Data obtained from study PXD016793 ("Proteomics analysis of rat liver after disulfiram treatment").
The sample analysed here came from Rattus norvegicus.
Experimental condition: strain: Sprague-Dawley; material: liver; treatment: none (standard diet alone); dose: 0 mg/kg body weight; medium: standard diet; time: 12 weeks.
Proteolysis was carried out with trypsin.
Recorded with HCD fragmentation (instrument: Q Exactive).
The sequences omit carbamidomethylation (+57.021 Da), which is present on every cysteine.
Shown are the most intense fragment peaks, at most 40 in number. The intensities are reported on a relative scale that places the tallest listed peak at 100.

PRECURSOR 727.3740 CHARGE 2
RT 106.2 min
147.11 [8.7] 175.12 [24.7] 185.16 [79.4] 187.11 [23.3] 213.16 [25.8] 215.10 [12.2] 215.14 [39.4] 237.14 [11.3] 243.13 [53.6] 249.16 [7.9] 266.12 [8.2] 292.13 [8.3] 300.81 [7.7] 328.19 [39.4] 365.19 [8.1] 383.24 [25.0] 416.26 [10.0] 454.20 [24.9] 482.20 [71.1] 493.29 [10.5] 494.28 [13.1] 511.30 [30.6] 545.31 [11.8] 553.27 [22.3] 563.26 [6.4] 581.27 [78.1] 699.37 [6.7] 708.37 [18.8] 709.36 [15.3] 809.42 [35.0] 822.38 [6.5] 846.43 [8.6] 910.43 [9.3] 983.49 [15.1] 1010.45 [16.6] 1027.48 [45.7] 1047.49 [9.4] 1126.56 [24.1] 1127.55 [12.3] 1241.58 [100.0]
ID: LVDVW[+31.9898]TYELQR, 0.90
Modified residues: dioxidation on W5 | Calculated monoisotopic mass: 1452.7249 Da | Share of listed intensity explained: 57% | Residues whose order the peaks leave open: L1-V2, L9-Q10
Fragment assignments: 175.12: y1 | 416.26: y3 | 545.31: y4 | 708.37: y5 | 809.42: y6 | 1027.48: y7 | 1126.56: y8 | 1241.58: y9 | 213.16: b2 | 328.19: b3 | 1010.45: y7-NH3 | 185.16: a2 | 187.11: int(VD-CO) | 215.10: int(VD) | 215.14: int(EL-CO) | 243.13: int(EL)